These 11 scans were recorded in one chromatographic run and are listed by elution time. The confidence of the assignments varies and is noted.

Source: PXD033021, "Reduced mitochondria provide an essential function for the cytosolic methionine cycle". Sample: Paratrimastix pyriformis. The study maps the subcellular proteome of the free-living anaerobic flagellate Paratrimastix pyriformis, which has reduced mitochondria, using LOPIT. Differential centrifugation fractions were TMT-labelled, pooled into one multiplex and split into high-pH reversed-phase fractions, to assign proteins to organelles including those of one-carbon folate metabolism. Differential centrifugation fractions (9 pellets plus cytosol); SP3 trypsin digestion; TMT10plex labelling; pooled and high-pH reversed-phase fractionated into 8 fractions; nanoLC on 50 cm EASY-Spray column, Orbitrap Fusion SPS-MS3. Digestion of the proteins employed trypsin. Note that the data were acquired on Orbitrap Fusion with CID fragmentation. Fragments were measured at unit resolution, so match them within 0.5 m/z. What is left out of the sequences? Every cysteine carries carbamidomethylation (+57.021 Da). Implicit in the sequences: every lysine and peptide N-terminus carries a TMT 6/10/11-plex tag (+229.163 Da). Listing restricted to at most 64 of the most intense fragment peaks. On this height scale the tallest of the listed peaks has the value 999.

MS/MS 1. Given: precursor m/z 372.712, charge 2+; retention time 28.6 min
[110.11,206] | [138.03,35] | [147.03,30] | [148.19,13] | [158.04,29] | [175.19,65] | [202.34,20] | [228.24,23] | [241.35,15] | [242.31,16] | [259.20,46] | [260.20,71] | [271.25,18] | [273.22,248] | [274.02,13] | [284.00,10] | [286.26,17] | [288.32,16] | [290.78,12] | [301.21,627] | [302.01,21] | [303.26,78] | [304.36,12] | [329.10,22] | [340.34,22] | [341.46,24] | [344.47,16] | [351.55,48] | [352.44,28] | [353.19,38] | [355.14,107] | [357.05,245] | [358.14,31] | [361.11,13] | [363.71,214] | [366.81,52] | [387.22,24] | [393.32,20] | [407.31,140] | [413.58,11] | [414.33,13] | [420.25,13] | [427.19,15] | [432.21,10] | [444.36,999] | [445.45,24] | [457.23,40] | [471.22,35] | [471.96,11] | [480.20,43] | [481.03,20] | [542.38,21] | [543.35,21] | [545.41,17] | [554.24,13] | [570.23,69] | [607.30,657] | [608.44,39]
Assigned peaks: no assignments
Top candidate: unassigned

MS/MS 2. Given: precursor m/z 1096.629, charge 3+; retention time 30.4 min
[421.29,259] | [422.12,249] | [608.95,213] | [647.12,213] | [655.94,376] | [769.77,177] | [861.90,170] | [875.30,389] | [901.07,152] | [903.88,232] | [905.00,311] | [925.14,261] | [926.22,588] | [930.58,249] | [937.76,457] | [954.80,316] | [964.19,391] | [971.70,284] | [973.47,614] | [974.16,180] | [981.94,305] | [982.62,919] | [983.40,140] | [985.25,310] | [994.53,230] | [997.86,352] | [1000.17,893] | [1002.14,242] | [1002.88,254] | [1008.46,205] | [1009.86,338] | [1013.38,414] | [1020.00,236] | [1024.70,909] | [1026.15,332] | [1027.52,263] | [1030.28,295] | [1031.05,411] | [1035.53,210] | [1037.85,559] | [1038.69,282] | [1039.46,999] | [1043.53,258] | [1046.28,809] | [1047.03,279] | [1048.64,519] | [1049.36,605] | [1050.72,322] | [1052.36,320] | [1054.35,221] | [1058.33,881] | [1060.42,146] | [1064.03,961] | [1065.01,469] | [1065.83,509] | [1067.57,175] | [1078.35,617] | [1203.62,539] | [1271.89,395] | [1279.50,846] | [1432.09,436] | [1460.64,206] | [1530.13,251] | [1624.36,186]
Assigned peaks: no assignments
Top candidate: unassigned

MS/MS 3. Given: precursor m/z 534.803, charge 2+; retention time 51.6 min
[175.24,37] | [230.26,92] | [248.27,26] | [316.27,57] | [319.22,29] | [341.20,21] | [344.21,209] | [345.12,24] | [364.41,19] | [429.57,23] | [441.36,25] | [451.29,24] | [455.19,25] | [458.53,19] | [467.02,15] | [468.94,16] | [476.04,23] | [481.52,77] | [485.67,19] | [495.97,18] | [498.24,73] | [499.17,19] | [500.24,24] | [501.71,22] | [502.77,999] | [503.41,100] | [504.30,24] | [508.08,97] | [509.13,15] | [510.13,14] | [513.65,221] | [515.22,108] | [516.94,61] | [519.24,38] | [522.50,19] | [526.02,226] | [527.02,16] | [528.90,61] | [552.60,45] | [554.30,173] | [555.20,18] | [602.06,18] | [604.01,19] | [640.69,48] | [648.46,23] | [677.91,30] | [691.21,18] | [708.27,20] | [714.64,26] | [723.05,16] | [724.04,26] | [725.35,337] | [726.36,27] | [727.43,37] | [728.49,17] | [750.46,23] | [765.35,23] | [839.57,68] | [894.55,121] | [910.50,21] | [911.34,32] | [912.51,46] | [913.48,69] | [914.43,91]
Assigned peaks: y1 +R 175.24, y5 515.22, y7 +PL 725.35, b1 +N 344.21, b2 +P 441.36, b3 +L 554.30, b6 +PGG 765.35, b7 +E 894.55, y5-NH3 498.24, a1 316.27, prec-H2O(2+) 526.02, y5-NH3 iso1 499.17, b3 iso1 555.20, y7 iso1 726.36
Top candidate: NPLPGGER
Est. probability: 0.75

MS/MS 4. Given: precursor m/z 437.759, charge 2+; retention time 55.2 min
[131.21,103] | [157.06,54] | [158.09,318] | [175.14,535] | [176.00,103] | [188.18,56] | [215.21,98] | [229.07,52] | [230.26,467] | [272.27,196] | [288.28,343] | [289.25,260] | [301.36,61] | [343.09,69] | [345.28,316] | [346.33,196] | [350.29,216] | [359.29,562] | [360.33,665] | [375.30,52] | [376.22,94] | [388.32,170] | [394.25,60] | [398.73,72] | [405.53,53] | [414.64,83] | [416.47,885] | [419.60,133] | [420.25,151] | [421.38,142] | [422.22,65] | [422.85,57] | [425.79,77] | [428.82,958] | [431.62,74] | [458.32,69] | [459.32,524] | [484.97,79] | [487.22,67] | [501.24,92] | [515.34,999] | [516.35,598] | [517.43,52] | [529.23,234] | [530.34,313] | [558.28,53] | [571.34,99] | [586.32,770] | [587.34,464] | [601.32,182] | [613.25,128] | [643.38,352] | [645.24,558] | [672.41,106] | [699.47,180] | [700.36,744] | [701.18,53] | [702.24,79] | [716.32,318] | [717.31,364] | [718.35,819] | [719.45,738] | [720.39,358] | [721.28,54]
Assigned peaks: no assignments
Top candidate: no reliable match

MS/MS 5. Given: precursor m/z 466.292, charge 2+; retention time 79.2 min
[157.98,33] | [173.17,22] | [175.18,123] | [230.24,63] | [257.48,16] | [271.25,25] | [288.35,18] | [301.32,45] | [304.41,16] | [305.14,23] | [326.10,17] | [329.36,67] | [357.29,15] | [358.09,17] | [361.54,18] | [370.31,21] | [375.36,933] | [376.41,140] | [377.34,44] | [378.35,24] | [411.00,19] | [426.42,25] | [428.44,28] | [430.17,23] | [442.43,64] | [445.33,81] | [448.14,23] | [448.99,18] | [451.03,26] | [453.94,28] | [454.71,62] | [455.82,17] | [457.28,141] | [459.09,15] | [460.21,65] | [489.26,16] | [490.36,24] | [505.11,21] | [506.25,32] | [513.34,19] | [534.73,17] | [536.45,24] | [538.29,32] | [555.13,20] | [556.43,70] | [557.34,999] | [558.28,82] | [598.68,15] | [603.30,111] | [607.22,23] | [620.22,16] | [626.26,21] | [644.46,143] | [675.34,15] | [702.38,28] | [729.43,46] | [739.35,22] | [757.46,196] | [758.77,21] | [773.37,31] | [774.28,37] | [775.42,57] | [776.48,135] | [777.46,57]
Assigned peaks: no assignments
Top candidate: unassigned

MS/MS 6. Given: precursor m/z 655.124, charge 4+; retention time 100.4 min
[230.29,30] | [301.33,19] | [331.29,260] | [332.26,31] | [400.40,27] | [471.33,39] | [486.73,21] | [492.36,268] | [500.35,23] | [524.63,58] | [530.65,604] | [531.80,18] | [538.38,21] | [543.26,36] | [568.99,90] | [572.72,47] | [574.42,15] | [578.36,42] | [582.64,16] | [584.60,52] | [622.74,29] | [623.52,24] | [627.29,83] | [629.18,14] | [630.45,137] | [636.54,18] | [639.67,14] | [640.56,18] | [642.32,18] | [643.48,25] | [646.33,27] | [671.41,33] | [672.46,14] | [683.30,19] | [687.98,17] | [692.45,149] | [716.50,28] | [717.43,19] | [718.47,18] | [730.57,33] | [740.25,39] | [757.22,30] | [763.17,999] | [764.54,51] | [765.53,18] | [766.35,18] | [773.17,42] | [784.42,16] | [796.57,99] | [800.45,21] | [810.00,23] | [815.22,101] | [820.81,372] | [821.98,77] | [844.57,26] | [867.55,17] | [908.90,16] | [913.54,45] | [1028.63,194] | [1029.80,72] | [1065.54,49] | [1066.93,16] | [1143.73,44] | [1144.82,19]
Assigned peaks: y3 +VGR 331.29, y5 +PD 543.26, y7(2+) +VK 500.35, y11(3+) 492.36, y12(3+) +D 530.65, b2 +AV 400.40, b3 +A 471.33, b4 +L 584.60, b5 +S 671.41, b7 +LE 913.54, b8 +D 1028.63, b9 +D 1143.73, b13(2+) 810.00, b15(3+) +VK 692.45, b17(3+) +PD 763.17, b18(3+) +V 796.57, b19(3+) +G 815.22, b5 iso1 672.46, b8 iso1 1029.80, b9 iso1 1144.82
Top candidate: AVALSLEDDRYGVVKPDVGR
Est. probability: 0.98
Elemental formula: C110[13C]8H195N29[15N]2O35
Calculated monoisotopic mass: 2616.4641 Da
Cleavages seen: 12 of 19
Order not shown by the fragments: A1-V2, L6-E7, R10-V13, V14-K15, P16-D17

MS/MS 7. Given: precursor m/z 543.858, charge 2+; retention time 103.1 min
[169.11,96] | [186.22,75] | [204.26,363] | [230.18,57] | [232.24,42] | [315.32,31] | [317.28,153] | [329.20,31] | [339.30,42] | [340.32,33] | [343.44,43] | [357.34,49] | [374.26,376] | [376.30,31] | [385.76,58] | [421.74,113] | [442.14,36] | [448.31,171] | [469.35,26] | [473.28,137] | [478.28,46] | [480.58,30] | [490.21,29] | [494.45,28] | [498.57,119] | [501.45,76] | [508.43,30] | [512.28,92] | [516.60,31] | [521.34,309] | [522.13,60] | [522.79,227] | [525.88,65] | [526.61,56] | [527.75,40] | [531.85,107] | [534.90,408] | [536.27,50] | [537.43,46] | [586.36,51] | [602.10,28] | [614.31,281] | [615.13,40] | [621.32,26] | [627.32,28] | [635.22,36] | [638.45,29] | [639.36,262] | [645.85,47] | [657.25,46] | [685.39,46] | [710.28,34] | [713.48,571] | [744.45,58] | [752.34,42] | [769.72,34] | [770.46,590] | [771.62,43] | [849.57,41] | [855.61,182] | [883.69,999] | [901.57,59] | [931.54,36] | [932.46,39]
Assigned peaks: no assignments
Top candidate: unidentified

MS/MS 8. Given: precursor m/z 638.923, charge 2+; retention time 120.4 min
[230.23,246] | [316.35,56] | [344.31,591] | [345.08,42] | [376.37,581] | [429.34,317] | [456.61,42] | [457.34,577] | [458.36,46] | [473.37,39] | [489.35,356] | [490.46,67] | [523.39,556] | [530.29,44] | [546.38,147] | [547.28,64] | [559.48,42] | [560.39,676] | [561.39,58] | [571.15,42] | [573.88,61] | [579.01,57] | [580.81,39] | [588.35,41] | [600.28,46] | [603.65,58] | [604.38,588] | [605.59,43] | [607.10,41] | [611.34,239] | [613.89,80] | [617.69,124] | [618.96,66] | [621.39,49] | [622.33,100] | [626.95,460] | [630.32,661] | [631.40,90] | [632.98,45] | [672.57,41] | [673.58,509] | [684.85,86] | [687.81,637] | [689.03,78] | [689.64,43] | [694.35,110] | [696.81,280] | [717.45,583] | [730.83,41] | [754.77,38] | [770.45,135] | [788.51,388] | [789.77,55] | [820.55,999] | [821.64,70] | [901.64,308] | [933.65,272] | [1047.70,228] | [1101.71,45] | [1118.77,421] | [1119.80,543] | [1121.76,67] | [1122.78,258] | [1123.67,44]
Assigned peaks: y1 +K 376.37, y2 +L 489.35, y3 +A 560.39, y5 +LF 820.55, y6 +L 933.65, b1 +N 344.31, b2 +L 457.34, b4 +LF 717.45, b5 +A 788.51, b6 +L 901.64, b5-H2O 770.45, a1 316.35, a2 429.34, prec-H2O(2+) 630.32, b2 iso1 458.36, y2 iso1 490.46, y3 iso1 561.39, y5 iso1 821.64
Top candidate: NLLFALK
Est. probability: 0.50
Alternative assignments: NLFLALK [0.20]

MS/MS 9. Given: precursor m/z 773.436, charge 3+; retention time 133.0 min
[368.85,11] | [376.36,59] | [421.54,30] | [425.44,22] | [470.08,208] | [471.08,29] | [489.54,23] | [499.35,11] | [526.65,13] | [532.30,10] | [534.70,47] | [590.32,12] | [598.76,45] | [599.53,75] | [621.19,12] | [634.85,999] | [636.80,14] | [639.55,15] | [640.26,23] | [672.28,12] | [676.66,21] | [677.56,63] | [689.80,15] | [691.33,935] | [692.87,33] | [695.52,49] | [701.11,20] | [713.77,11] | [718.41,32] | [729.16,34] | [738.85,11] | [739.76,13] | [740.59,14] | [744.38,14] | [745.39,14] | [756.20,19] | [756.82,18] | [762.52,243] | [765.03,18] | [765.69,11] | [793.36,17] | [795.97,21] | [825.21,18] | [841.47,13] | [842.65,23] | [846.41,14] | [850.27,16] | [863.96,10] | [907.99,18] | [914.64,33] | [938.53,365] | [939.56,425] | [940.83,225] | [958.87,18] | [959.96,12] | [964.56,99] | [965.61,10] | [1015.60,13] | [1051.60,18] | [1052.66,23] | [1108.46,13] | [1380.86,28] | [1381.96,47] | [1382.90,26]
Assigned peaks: y8 938.53, y8(2+) 470.08, b5(2+) 425.44, b8(2+) +FAE 598.76, b9(2+) +A 634.85, b10 +L 1380.86, b10(2+) 691.33, b4-H2O 718.41
Top candidate: LHQQLFAEALPPPDMLLR
Est. probability: 0.98
Elemental formula: C104[13C]4H173N26[15N]O27S
Calculated monoisotopic mass: 2317.2819 Da
Cleavages seen: 4 of 17
Order not shown by the fragments: L1-L5, F6-E8, P11-R18

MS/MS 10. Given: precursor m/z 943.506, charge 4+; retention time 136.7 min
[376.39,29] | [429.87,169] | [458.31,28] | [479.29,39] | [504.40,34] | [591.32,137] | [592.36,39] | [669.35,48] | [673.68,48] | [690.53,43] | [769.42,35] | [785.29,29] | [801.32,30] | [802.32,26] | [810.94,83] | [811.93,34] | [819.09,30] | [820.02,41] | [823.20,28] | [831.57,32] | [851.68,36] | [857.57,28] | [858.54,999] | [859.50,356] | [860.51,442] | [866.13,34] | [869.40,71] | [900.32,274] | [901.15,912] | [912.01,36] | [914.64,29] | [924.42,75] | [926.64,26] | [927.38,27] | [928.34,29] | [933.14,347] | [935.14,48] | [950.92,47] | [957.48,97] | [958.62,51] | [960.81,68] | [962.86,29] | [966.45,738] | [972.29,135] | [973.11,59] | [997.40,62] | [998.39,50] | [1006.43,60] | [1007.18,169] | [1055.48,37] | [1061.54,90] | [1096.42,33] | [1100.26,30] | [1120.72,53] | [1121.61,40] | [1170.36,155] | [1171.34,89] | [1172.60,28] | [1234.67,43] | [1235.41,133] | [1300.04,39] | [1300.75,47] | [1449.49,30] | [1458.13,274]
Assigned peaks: y1 +K 376.39, y2 +Q 504.40, y3 +S 591.32, y4 +V 690.53, y6 +PA 858.54, y6(2+) 429.87, y7 +V 957.48, y7(2+) 479.29, y9 +NT 1172.60, b2 +LD 458.31, b16(2+) 900.32, b18(2+) +PD 1006.43, b20(2+) +PM 1120.72, b21(2+) +V 1170.36, b22(2+) +E 1234.67, b23(2+) +M 1300.04, y3 iso1 592.36, y6 iso1 859.50, y7 iso1 958.62
Top candidate: LDPQLLAAQQAAGHGVPDPMVEMNTVPAVSQK
Est. probability: 0.90
Elemental formula: C159[13C]8H274N42[15N]2O50S2
Calculated monoisotopic mass: 3769.9901 Da
Cleavages seen: 13 of 31
Order not shown by the fragments: L1-D2, P3-V16, P17-D18, P19-M20, N24-T25, P27-A28

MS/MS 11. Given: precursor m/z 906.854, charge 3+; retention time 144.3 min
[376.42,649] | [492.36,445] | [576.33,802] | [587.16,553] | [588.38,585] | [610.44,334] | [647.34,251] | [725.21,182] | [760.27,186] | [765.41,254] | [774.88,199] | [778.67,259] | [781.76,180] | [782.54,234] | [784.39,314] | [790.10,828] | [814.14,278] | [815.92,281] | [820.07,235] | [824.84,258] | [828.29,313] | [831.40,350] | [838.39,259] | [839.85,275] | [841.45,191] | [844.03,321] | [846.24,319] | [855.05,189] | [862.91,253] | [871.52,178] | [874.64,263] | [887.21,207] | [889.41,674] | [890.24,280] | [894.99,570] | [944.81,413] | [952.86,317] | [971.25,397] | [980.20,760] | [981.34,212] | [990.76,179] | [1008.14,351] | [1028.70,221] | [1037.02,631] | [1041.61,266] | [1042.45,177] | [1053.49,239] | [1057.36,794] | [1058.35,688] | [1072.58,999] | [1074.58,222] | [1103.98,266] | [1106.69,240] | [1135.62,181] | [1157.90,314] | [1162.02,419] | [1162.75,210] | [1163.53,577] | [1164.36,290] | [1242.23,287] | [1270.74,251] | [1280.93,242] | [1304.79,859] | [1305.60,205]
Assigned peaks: no assignments
Top candidate: no reliable match